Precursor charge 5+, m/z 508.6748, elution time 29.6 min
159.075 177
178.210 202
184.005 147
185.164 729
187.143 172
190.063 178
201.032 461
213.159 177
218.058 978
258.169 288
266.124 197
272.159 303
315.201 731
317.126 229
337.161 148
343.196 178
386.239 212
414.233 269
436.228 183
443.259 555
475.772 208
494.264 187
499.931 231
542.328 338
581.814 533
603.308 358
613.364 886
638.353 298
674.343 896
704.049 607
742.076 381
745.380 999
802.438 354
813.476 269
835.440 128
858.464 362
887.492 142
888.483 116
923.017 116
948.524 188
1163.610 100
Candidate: GC[+57.0215]VLGAHAVVKGDIPDHSIAVGAPAK, probability 99%
Chemical formula: C111H183N33O33S
Calculated monoisotopic mass: 2538.3377 Da
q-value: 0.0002
Protein: Hexapeptide transferase family protein (MSMEI_1024, I7FB24)
Stretches of unproven order: G1-C2, G5-H7, V9-D13, P15-D16, S18-I19, P24-K26
What each peak is: 315.201 y3 | 386.239 y4 | 443.259 y5 | 542.328 y6 | 613.364 y7 | 813.476 y9 | 475.772 y10²⁺ | 581.814 y12²⁺ | 638.353 y13²⁺ | 887.492 y18²⁺ | 923.017 y19²⁺ | 704.049 y22³⁺ | 218.058 b2 | 317.126 b3 | 190.063 a2 | 185.164 internal VL-CO | 213.159 internal VL | 266.124 internal GAH | 272.159 internal SIA | 337.161 internal GAHA | 414.233 internal KGDI

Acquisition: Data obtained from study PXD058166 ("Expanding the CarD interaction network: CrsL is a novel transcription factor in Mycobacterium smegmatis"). Sampled organism(s): Mycolicibacterium smegmatis. FLAG pull-downs were used to find interaction partners of the essential transcription factor CarD and of ApeB in Mycobacterium smegmatis. Eluates from CarD-FLAG, ApeB-FLAG and untagged wild-type strains were analysed at exponential and stationary growth phase, one run each. Sample details: material: cells; genotype: wild type (untagged); time: stationary phase (24 h); medium: Middlebrook 7H9 with 0.2% glycerol and 0.05% Tween 80; extract: anti-FLAG immunoprecipitation eluate. Digestion: trypsin. MS2 spectra: HCD, acquired on Orbitrap Fusion Lumos.